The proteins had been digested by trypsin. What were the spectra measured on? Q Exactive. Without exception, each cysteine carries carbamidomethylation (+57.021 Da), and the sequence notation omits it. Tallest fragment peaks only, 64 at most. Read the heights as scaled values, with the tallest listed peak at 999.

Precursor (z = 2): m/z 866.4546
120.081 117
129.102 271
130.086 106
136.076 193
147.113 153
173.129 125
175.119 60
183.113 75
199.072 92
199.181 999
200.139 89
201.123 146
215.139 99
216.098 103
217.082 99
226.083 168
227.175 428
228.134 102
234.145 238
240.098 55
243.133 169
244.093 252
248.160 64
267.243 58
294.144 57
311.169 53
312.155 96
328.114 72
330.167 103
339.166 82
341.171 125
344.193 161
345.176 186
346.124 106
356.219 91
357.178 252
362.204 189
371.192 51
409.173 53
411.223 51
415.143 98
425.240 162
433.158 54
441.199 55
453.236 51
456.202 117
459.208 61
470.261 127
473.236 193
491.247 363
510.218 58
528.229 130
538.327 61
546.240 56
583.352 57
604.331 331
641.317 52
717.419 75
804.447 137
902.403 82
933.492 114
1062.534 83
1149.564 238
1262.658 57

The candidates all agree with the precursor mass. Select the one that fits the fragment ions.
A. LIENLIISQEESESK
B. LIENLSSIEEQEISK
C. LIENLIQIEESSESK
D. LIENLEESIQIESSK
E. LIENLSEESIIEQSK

Option E, LIENLSEESIIEQSK. The b and y ions that match come to 8 for A, 10 for B, 8 for C, 9 for D and 15 for E.

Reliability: near certain
Peak identities:
147.113	y1+
234.145	y2+
362.204	y3+
491.247	y4+
604.331	y5+
717.419	y6+
804.447	y7+
933.492	y8+
1062.534	y9+
1149.564	y10+
1262.658	y11+
227.175	b2+
356.219	b3+
470.261	b4+
583.352	b5+
129.102	y1-H2O+
130.086	y1-NH3+
344.193	y3-H2O+
345.176	y3-NH3+
473.236	y4-H2O+
453.236	b4-NH3+
199.181	a2+
173.129	int LS-CO
183.113	int LS-H2O
199.072	int SE-H2O
200.139	int NL-CO
201.123	int LS
215.139	int IE-CO
216.098	int QS
217.082	int SE
226.083	int EN-H2O
228.134	int NL
243.133	int IE
244.093	int EN
312.155	int LSE-H2O
328.114	int SEE-H2O
330.167	int LSE
339.166	int IEN-H2O
346.124	int SEE
357.178	int IEN
371.192	int IEQ
433.158	int SEES
459.208	int LSEE